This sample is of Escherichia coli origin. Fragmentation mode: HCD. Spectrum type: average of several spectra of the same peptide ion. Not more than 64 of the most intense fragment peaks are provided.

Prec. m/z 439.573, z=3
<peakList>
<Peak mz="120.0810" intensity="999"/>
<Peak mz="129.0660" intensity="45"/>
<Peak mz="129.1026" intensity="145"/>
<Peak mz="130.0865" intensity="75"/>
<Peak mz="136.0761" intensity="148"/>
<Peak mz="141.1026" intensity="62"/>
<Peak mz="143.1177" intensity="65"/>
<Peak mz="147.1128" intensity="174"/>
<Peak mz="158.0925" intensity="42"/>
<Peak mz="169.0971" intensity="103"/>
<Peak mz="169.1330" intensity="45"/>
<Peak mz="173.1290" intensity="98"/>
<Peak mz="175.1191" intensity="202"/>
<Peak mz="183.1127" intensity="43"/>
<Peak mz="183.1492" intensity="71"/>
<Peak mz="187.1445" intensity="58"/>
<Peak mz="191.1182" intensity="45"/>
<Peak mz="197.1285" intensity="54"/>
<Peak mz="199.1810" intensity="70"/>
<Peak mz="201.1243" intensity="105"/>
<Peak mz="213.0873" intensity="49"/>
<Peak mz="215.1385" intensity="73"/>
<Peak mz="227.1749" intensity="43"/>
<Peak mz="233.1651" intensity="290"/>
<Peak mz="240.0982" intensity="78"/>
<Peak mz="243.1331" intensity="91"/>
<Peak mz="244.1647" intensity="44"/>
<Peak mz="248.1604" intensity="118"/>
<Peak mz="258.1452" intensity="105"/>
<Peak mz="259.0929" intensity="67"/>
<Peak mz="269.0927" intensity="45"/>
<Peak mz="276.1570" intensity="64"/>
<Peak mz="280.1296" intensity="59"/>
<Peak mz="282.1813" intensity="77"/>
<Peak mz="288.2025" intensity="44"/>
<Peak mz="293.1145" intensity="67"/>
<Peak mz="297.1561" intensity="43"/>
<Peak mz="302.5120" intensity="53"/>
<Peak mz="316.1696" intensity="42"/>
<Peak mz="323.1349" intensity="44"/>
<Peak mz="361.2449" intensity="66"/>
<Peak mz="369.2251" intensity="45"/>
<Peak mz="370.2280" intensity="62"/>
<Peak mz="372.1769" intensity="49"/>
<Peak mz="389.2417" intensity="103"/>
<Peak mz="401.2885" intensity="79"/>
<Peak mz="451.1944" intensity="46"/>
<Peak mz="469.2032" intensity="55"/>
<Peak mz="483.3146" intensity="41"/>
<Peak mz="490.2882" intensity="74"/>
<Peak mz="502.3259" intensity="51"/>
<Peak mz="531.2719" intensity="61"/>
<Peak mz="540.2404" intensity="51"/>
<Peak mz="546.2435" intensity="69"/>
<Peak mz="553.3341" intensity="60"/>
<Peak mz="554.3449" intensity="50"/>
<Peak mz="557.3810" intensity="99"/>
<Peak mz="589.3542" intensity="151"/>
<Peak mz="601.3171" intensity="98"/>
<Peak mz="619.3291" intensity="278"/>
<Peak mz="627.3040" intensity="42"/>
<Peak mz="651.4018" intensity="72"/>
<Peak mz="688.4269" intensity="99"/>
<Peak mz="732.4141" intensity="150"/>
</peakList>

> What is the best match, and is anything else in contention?
EQTQAAVSLLEK (99%)

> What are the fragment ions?
129.1026  y1-H2O
130.0865  y1-NH3
147.1128  y1
240.0982  b2-H2O
258.1452  y2-H2O
276.1570  y2
389.2417  y3
469.2032  b4-H2O
502.3259  y4
540.2404  b5-H2O
589.3542  y5
688.4269  y6

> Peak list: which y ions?
y1, y2, y3, y4, y5 and y6.

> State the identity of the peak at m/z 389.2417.
That's y3 at m/z 389.2417, in other words the last 3 residues (LEK), charge 1+.